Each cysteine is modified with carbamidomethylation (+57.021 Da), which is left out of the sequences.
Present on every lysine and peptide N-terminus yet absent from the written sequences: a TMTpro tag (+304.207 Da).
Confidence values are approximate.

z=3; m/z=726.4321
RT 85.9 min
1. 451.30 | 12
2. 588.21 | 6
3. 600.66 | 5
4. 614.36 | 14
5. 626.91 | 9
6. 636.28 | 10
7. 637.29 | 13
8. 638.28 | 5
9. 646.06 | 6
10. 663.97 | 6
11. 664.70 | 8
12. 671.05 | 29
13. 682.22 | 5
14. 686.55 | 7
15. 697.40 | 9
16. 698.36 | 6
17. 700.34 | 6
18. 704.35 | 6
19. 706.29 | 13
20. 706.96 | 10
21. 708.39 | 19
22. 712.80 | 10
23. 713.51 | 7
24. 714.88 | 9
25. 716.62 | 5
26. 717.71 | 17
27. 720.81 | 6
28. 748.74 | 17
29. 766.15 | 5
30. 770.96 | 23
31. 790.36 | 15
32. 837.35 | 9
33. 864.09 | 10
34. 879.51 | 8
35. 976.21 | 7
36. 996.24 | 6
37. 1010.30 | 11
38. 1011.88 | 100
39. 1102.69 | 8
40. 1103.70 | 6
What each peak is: {"451.30": "y1", "614.36": "b5(2+)", "637.29": "y2", "638.28": "y2 iso1", "671.05": "b6(2+)", "682.22": "b3", "697.40": "b7-18(2+)", "706.29": "b7(2+)", "748.74": "y7(2+)", "770.96": "b8(2+)", "837.35": "y4", "864.09": "b9(2+)", "879.51": "y9(2+)"}
Best candidate: N(+0.98)FDKILAEWK
P(correct): 0.98
Next best: nothing close
Theoretical neutral mass: 2176.2714 Da
Share of listed intensity explained: 35%
Backbone bonds with an ion: 7 of 9
Measured neutral mass: 2176.274 Da
Stretches of unproven order: F2-D3, K4-I5

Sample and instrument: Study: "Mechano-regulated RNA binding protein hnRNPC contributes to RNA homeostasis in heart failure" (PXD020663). The specimen is from Homo sapiens. Cleavage enzyme: trypsin. Precursors were fragmented using CID; instrument: Orbitrap Fusion Lumos. Fragments were measured at unit resolution, so match them within 0.5 m/z.